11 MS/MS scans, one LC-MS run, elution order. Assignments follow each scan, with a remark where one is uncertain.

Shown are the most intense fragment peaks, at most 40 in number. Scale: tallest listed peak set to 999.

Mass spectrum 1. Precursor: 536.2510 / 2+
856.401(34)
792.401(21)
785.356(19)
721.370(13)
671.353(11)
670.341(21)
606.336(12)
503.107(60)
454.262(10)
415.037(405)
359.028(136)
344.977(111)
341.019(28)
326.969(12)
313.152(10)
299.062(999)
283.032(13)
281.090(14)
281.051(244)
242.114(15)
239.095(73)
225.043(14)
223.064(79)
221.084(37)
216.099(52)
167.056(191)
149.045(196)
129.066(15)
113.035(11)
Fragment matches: y4 at 454.262, y6 at 670.341, y7 at 785.356, y8 at 856.401, b2 at 216.099, y6-CH4SO at 606.336, y7-CH4SO at 721.370, y8-CH4SO at 792.401
Leading candidate: TNADTDGM(+15.99)VK(+4.03), probability 80%
Observed mass: 1070.487 Da

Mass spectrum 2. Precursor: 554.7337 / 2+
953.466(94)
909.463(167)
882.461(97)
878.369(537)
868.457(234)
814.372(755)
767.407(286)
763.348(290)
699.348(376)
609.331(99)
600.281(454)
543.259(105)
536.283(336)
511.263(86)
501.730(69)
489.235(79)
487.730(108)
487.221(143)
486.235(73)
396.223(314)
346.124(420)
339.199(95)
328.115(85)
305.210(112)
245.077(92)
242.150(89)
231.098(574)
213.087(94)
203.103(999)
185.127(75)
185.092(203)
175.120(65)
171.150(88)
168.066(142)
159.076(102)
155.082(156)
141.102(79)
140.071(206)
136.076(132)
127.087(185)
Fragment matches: y1 at 185.127, y2 at 242.150, y3 at 339.199, y4 at 396.223, y5 at 543.259, y6 at 600.281, y7 at 763.348, y8 at 878.369, b2 at 231.098, b3 at 346.124, y6-CH4SO at 536.283, y7-CH4SO at 699.348, y8-CH4SO at 814.372, b2-H2O at 213.087, b3-H2O at 328.115, a2 at 203.103, int(GP-CO) at 127.087, int(GP) at 155.082, int(ED) at 245.077, imm Y at 136.076
Leading candidate: TEDYGM(+15.99)GPGR(+10.01), probability 99%
Chemical formula: C38[13C]6H67N9[15N]4O18S; Protein's organism: Homo sapiens; Observed mass: 1107.453 Da; Residues the ladder does not order: T1-E2

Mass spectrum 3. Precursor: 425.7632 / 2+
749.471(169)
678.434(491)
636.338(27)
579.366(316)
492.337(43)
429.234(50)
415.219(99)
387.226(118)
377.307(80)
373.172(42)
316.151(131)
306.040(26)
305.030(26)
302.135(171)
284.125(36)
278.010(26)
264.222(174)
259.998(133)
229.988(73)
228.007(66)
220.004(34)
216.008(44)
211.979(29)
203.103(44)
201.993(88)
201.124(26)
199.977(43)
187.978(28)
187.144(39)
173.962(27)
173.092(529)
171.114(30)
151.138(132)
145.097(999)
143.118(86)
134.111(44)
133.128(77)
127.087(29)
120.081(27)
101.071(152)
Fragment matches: y1 at 151.138, y2 at 264.222, y3 at 377.307, y4 at 492.337, y5 at 579.366, y6 at 678.434, y7 at 749.471, b2 at 173.092, y1-H2O at 133.128, y1-NH3 at 134.111, a2 at 145.097, int(AV-CO) at 143.118, int(AV) at 171.114, int(VSD-H2O) at 284.125, int(VSD) at 302.135, int(SDI) at 316.151, int(AVSD) at 373.172, int(VSDI) at 415.219, int(SDIL) at 429.234
Leading candidate: TAVSDILK(+4.03), probability 99%
Chemical formula: C37H63[2H]4N9O13; Protein's organism: Homo sapiens; Observed mass: 849.512 Da; Residues the ladder does not order: none

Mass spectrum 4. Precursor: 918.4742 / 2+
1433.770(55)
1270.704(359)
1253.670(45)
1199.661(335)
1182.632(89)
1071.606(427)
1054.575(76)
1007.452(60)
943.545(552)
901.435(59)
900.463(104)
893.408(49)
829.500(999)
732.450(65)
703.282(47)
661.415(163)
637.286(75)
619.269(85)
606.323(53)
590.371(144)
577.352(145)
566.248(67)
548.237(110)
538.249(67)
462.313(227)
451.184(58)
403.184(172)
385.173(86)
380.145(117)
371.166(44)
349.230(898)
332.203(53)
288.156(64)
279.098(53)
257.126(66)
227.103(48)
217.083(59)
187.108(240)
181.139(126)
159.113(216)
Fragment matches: y1 at 181.139, y3 at 349.230, y4 at 462.313, y5 at 590.371, y6 at 661.415, y7 at 732.450, y8 at 829.500, y9 at 943.545, y10 at 1071.606, y11 at 1199.661, y12 at 1270.704, y13 at 1433.770, b2 at 187.108, b3 at 288.156, b4 at 403.184, b5 at 566.248, b6 at 637.286, b8 at 893.408, b9 at 1007.452, y3-NH3 at 332.203, y10-NH3 at 1054.575, y11-NH3 at 1182.632, y12-NH3 at 1253.670, b4-H2O at 385.173, b5-H2O at 548.237, b6-H2O at 619.269, a2 at 159.113, a5 at 538.249, int(TD) at 217.083, int(QQ) at 257.126, int(DY) at 279.098, int(QQN) at 371.166, int(TDY) at 380.145, int(TDYA) at 451.184
Leading candidate: SVTDYAQQNPAAQIPAR(+6.02), probability 99%
Chemical formula: C72[13C]6H124N24O27; Protein's organism: Homo sapiens; Observed mass: 1834.934 Da; Residues the ladder does not order: S1-V2, P15-A16

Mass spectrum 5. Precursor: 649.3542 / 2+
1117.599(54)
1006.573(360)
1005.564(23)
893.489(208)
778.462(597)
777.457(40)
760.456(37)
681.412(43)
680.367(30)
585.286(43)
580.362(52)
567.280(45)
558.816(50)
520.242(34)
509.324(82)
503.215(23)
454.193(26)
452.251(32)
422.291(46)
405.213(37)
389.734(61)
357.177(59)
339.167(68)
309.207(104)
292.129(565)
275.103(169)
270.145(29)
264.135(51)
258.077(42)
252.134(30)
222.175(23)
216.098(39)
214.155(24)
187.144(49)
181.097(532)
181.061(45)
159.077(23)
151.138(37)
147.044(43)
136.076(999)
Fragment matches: y1 at 151.138, y2 at 222.175, y3 at 309.207, y4 at 422.291, y5 at 509.324, y6 at 580.362, y7 at 681.412, y8 at 778.462, y8^2+ at 389.734, y9 at 893.489, y10 at 1006.573, b2 at 292.129, b3 at 405.213, b4 at 520.242, y8-H2O at 760.456, y11-NH3 at 1117.599, y11-H2O^2+ at 558.816, b2-NH3 at 275.103, b4-NH3 at 503.215, a2 at 264.135, int(AS) at 159.077, int(PTA-H2O) at 252.134, int(PTA) at 270.145, int(QLD) at 357.177, imm Y at 136.076
Leading candidate: YQLDPTASISAK(+4.03), probability 99%
Chemical formula: C57H88[2H]4N14O20; Protein's organism: Homo sapiens; Observed mass: 1296.694 Da; Residues the ladder does not order: Y1-Q2

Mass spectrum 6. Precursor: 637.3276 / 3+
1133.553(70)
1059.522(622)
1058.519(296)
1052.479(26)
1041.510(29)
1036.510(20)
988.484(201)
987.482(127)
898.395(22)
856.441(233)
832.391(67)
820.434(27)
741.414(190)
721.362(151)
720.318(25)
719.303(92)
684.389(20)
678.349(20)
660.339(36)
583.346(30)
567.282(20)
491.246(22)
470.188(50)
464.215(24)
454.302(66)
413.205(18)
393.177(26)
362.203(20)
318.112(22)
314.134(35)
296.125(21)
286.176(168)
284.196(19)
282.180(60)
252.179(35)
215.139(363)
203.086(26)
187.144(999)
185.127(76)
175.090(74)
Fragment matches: y2 at 252.179, y6 at 721.362, y7 at 820.434, y9 at 1036.510, y10 at 1133.553, y10^2+ at 567.282, b2 at 215.139, b6 at 678.349, b6-H2O at 660.339, b8-H2O at 856.441, a2 at 187.144, int(PSE-H2O) at 296.125, int(PSE) at 314.134, int(TYQ) at 393.177, int(VPSE) at 413.205, int(TYQA) at 464.215, int(PNEE) at 470.188
Leading candidate: TITYQAVPSEVPNEEPK(+8.01), probability 80%
Observed mass: 1908.961 Da

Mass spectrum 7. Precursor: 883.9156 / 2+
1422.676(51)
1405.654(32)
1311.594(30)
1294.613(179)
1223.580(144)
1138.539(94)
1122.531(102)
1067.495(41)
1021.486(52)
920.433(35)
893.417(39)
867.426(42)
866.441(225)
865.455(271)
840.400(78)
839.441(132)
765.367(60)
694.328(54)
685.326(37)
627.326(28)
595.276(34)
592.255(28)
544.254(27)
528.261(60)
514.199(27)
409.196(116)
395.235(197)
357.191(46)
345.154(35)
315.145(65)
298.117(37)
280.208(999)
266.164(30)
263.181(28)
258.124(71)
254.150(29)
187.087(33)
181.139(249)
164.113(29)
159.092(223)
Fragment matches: y1 at 181.139, y2 at 409.196, y5 at 694.328, y6 at 765.367, y7 at 893.417, y8 at 1021.486, y9 at 1122.531, y10 at 1223.580, y11 at 1294.613, y12 at 1422.676, y14^2+ at 840.400, b3 at 345.154, b5 at 544.254, y1-NH3 at 164.113, y12-NH3 at 1405.654, int(GLDC[+125.0477]) at 514.199, imm W at 159.092
Leading candidate: SAWQATTQQAGLDC[+125.0477]R[+6.0201], probability 90%
Protein's organism: Homo sapiens; Observed mass: 1765.817 Da

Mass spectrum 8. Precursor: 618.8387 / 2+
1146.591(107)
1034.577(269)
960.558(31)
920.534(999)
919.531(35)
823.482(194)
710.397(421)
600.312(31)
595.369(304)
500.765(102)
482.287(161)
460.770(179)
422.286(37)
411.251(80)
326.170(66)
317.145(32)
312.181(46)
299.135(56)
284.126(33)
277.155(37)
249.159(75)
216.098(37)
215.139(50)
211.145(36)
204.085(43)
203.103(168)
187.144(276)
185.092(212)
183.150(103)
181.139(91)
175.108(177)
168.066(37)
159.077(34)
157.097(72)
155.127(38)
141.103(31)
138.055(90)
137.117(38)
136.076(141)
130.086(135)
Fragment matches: y1 at 181.139, y2 at 312.181, y3 at 411.251, y4 at 482.287, y5 at 595.369, y6 at 710.397, y7 at 823.482, y8 at 920.534, y8^2+ at 460.770, y9 at 1034.577, b2 at 203.103, b3 at 317.145, b2-H2O at 185.092, b3-H2O at 299.135, a2 at 175.108, int(PL-CO) at 183.150, int(PL) at 211.145, int(TN) at 216.098, int(PLD) at 326.170
Leading candidate: TTNPLDLAVMR(+6.02), probability 99%
Chemical formula: C46[13C]6H91N15O17S; Protein's organism: Homo sapiens; Observed mass: 1235.663 Da; Residues the ladder does not order: none

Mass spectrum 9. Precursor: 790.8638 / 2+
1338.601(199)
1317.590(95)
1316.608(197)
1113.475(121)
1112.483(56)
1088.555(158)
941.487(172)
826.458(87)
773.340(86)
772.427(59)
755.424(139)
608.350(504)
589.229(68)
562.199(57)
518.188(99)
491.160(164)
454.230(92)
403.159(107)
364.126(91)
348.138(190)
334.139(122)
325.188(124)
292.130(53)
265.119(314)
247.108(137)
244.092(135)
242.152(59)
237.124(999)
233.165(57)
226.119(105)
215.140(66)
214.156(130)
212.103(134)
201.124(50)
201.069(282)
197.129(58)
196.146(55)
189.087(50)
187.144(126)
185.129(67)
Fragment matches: y5 at 608.350, y6 at 755.424, y7 at 826.458, y8 at 941.487, y9 at 1088.555, y10 at 1316.608, b2 at 265.119, b2-H2O at 247.108, a2 at 237.124, int(PN) at 212.103, int(PNI) at 325.188, int(FDA) at 334.139, int(PNIE) at 454.230, int(C[+125.0477]FD) at 491.160, int(C[+125.0477]FDA) at 562.199
Leading candidate: TYC[+125.0477]FDAFPNIEK[+8.0142], probability 90%
Protein's organism: Homo sapiens; Observed mass: 1579.713 Da

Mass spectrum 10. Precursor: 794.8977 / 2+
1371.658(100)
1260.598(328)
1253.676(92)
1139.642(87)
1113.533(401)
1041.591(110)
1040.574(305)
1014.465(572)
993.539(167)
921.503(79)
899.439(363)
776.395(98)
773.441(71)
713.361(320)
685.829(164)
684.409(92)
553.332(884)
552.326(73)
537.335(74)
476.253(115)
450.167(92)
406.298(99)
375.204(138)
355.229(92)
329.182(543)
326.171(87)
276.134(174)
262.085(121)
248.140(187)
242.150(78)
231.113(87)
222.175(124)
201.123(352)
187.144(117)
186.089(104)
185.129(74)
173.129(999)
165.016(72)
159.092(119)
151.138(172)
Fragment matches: y1 at 151.138, y2 at 222.175, y4 at 406.298, y5 at 537.335, y6 at 684.409, y9 at 1040.574, y10 at 1139.642, y11 at 1253.676, b4 at 450.167
Leading candidate: TSM(+15.99)NVNEIFMAIAK(+4.03), probability 85%
Chemical formula: C68H109[2H]4N17O22S2; Protein's organism: Homo sapiens; Observed mass: 1587.781 Da; Residues the ladder does not order: T1-M3, N6-I8, A11-I12

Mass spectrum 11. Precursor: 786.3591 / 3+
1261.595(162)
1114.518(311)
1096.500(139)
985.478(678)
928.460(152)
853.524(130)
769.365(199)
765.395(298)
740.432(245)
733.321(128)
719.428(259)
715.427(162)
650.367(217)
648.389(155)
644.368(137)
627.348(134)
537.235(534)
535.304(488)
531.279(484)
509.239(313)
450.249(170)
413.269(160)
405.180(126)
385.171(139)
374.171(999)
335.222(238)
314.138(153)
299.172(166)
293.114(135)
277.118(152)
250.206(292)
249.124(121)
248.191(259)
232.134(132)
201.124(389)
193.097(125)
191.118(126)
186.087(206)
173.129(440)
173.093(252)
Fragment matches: y2 at 248.191, y3 at 335.222, y4 at 450.249, y6 at 650.367, y7 at 765.395, y8 at 928.460, y9 at 985.478, y10 at 1114.518, y11 at 1261.595, b2 at 173.093, b6 at 733.321, y10-H2O at 1096.500, b4-H2O at 405.180
Leading candidate: TAYSYFYEAFEGYDSIDSPK(+4.03), probability 90%
Chemical formula: C110H141[2H]4N21O37; Protein's organism: Homo sapiens; Observed mass: 2356.055 Da; Residues the ladder does not order: T1-A2, Y3-F6, Y7-A9, S15-I16, P19-K20

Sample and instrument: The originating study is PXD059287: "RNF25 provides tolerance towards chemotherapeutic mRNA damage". Sample species: Homo sapiens. The study asks how cells tolerate RNA damage caused by the chemotherapeutic nucleoside analogue azacytidine, and identifies RNF25 as a resistance factor and GCN1/GCN2 as mediators of the integrated stress response. Triple-SILAC-labelled HAP1 cells of different genotypes (control AAVS, RNF25, GCN1 or GCN2 knockout) were treated with cytidine or azacytidine for 4 hours. Labels were pooled, and ubiquitylome (diGly) and phosphoproteome enrichments were analysed. SILAC HAP1 lysates (RIPA, 500 mM NaCl, sonication) pooled 1:1:1, acetone precipitated, trypsin digested; diGly antibody or TiO2 enrichment, SCX fractionation, StageTips; nanoLC C18 55 cm, DDA top15 HCD on Orbitrap. Proteins were subjected to digestion with trypsin. The peptide ions were fragmented by HCD; the mass spectrometer was Q Exactive Plus.